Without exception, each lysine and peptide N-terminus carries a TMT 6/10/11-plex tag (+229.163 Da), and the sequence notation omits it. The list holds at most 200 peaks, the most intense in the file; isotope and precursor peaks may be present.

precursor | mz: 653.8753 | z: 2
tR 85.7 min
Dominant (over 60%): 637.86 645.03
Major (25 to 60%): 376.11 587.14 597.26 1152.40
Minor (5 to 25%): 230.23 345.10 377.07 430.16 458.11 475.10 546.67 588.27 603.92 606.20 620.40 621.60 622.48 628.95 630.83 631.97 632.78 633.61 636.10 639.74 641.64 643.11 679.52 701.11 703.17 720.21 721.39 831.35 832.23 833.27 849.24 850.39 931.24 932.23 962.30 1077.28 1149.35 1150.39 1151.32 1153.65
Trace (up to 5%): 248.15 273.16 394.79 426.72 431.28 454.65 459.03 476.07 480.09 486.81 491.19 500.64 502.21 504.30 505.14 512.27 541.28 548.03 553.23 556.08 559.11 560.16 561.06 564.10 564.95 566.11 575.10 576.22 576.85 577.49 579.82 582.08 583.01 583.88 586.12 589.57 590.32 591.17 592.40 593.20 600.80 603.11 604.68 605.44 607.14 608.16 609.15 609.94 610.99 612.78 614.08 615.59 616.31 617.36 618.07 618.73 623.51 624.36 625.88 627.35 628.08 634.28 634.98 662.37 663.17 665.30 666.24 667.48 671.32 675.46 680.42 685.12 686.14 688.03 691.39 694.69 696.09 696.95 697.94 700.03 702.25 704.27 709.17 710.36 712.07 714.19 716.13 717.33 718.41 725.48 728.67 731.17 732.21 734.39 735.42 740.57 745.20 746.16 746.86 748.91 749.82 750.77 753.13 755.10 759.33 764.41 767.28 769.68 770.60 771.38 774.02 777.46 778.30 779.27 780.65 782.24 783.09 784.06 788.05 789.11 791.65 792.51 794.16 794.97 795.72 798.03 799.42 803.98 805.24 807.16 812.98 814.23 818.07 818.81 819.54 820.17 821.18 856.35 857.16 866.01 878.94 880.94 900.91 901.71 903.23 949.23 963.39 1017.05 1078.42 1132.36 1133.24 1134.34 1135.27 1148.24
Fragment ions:
* 376.11 = y1
* 475.10 = y2
* 606.20 = y3
* 720.21 = y4
* 849.24 = y5
* 962.30 = y6
* 345.10 = b1
* 458.11 = b2
* 587.14 = b3
* 701.11 = b4
* 832.23 = b5
* 931.24 = b6
* 703.17 = y4-NH3
* 814.23 = b5-H2O
* 430.16 = a2
* 559.11 = a3
* 645.03 = precursor-H2O 2+
* 377.07 = y1 isotope
* 459.03 = b2 isotope
* 476.07 = y2 isotope
* 607.14 = y3 isotope
* 704.27 = y4-NH3 isotope
* 721.39 = y4 isotope
* 833.27 = b5 isotope
* 850.39 = y5 isotope
* 932.23 = b6 isotope
* 963.39 = y6 isotope
Shortlist:
1. DIENMVK, 98%
Formula: C51[13C]8H101N11[15N]2O17S
Mass error: -0.6 ppm
Matched intensity: 35%
Backbone bonds with an ion: 6 of 6
Source protein: Stress-70 protein, mitochondrial (HSPA9, P38646)
Taxon: Homo sapiens
Termini: one end was not made by the enzyme
Residues the ladder does not order: none

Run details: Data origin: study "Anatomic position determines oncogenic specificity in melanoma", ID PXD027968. The sample analysed here came from Homo sapiens. Sample conditions: strain: WM3918; material: melanoma cells; genotype: CRKL overexpression; extract: anti-V5 immunoprecipitation; multiplexed groups: V5-tagged CRKL bait (6 replicates) and untagged CRKL control (5 replicates). Protease: trypsin. Fragmentation by CID; spectra measured on Orbitrap Fusion Lumos. Low-resolution MS/MS; allow 0.5 m/z on fragment masses.